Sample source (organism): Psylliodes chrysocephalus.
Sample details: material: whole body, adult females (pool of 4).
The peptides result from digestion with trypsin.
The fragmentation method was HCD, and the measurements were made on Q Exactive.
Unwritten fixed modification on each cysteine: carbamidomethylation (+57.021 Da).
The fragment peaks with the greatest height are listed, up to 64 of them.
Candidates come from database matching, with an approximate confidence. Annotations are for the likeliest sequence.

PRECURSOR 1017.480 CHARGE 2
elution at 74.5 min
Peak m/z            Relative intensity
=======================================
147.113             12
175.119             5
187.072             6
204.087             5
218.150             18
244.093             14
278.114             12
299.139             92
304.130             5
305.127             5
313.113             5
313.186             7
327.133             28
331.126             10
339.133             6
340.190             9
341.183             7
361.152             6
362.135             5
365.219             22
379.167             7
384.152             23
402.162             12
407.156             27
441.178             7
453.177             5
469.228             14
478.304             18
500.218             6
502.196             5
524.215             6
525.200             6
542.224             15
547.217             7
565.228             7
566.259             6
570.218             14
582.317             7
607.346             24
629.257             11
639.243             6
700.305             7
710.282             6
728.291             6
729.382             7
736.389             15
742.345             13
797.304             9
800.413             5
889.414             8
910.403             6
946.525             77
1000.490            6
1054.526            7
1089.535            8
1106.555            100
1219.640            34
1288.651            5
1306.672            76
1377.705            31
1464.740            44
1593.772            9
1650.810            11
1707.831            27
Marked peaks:
- 147.113: y1
- 218.150: y2
- 365.219: y3
- 478.304: y4
- 607.346: y5
- 736.389: y6
- 946.525: y8
- 1106.555: y9
- 1219.640: y10
- 1306.672: y11
- 1377.705: y12
- 1464.740: y13
- 1593.772: y14
- 1650.810: y15
- 1707.831: y16
- 327.133: b2
- 384.152: b3
- 441.178: b4
- 570.218: b5
- 728.291: b7
- 1089.535: y9-NH3
- 1288.651: y11-H2O
- 639.243: b6-H2O
- 710.282: b7-H2O
- 797.304: b8-H2O
- 910.403: b9-H2O
- 299.139: a2
- 542.224: a5
- 187.072: int(GE)
- 244.093: int(GGE)
- 278.114: int(YGG)
- 331.126: int(GGES)
- 361.152: int(SIC)
- 407.156: int(YGGE)
- 469.228: int(PLEE)
- 500.218: int(CPLE)
- 582.317: int(PLEEL)
- 729.382: int(PLEELF)
Candidates, best first:
1. YYGGESASICPLEELFAK, probability 0.99
Modifications: only the fixed ones; Monoisotopic mass: 2032.9452 Da; Matched intensity: 83%; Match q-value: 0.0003; Protein: Rab GDP dissociation inhibitor (PSYICH_LOCUS1420, A0A9P0G5Q4); Location: 38-55; Organism: Psylliodes chrysocephalus